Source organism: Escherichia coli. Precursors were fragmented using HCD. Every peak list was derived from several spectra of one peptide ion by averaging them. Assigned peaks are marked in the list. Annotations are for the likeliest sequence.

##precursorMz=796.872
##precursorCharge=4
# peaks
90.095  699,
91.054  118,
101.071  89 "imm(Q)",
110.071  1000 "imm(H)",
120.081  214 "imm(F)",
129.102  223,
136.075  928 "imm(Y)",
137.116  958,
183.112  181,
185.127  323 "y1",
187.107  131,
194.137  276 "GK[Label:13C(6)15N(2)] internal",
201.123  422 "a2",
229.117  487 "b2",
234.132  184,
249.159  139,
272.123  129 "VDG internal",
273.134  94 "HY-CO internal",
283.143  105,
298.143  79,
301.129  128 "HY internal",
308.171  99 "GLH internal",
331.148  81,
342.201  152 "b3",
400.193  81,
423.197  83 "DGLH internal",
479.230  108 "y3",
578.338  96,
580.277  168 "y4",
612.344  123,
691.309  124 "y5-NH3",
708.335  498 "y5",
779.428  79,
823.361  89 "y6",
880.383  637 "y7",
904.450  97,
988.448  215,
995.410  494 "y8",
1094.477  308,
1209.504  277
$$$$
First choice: LDLYGK[Label:13C(6)15N(2)]VDGLHYFSDNKSEDGDQTYMR[Label:13C(6)15N(4)]
Confidence in the match: high
Modified residues: a heavy SILAC label on K6 and a heavy SILAC label on R27 | Backbone bonds with an ion: 9 of 26